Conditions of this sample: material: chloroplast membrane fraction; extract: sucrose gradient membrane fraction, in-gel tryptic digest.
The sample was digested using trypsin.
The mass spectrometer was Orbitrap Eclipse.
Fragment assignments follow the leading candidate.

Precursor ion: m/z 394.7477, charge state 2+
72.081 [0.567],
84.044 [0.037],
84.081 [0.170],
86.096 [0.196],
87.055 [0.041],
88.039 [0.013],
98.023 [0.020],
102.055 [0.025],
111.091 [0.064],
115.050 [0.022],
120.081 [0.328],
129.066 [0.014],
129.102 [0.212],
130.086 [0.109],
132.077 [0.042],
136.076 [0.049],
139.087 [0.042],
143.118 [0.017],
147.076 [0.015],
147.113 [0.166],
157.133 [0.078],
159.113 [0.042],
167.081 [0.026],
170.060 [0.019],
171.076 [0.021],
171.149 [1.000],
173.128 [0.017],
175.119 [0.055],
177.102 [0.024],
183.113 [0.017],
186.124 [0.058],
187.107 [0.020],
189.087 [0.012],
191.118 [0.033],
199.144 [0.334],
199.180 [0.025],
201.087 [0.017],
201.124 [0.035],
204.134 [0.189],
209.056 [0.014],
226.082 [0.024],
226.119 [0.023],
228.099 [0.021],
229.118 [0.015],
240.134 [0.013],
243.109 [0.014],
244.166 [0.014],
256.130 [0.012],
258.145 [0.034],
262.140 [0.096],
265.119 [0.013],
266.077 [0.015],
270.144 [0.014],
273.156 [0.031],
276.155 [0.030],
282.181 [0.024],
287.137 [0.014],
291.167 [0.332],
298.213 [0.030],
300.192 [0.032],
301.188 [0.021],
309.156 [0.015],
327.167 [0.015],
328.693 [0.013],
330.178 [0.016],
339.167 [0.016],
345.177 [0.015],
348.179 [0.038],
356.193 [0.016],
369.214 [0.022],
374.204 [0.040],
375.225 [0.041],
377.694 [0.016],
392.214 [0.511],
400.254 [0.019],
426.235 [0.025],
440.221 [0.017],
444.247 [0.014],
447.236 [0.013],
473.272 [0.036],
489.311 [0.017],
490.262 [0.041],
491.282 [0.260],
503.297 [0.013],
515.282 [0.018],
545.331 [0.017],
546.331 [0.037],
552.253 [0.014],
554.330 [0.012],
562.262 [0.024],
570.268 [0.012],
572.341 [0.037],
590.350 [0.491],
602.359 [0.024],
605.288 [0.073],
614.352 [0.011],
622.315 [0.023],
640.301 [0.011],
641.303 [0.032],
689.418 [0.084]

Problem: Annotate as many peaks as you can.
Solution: 147.11 = y1, 204.13 = y2, 291.17 = y3, 392.21 = y4, 491.28 = y5, 590.35 = y6, 689.42 = y7, 199.14 = b2, 298.21 = b3, 129.10 = y1-18, 130.09 = y1-17, 186.12 = y2-18, 187.11 = y2-17, 273.16 = y3-18, 374.20 = y4-18, 473.27 = y5-18, 572.34 = y6-18, 171.15 = a2, 171.08 = internal-TS-18, 173.13 = internal-VT-28, 183.11 = internal-VT-18, 189.09 = internal-TS, 201.12 = internal-VT, 282.18 = internal-VVT-18, 300.19 = internal-VVT, 345.18 = internal-VTSG, 72.08 = immonium V, 84.08 = immonium K-17

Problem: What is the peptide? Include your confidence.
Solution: {"VVVVTSGK": 0.99}